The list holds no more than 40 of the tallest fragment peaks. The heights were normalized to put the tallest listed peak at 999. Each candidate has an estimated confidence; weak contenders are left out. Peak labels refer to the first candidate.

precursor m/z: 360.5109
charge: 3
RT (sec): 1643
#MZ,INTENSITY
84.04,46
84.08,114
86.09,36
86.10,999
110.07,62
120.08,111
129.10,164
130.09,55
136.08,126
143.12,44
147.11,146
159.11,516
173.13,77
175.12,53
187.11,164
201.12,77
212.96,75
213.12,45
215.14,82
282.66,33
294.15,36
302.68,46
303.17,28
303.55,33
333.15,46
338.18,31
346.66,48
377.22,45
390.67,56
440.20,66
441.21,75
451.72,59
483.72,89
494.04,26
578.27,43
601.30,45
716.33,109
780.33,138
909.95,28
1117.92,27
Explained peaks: y1 at 147.11 | y2 at 294.15 | y3 at 441.21 | y4 at 578.27 | y5++ at 333.15 | y6 at 780.33 | y6++ at 390.67 | y7++ at 440.20 | y8++ at 483.72 | b2 at 201.12 | y1-H2O at 129.10 | y1-NH3 at 130.09 | y3-CH4SO at 377.22 | y5-CH4SO at 601.30 | y6-CH4SO at 716.33 | y8-CH4SO++ at 451.72 | a2 at 173.13 | int. SV-CO at 159.11 | int. SV at 187.11 | immonium K-NH3 at 84.08 | immonium L/I at 86.10 | immonium H at 110.07 | immonium F at 120.08
Best candidate: LSVN(+0.98)SHFM(+15.99)K
ID confidence: near certain, 99%
Monoisotopic mass: 1078.5117 Da | Mass error: -0.8 ppm | Intensity explained: 80% | Cleavages seen: 8 of 8 | Source protein: Acyl carrier protein, mitochondrial (NDUFAB1, P52505) | Position in protein: 98-106 | Taxon: Bos taurus | Residues the ladder does not order: none

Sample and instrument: The sample was obtained from Bos taurus. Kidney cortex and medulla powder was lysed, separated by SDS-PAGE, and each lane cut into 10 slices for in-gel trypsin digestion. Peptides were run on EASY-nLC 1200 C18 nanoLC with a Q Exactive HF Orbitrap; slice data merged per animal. Recorded for this sample: strain: German Holstein; material: kidney cortex and medulla; medium: total mixed ration, 15% crude protein. The protease used was trypsin. Measurements were performed with Q Exactive HF as the instrument.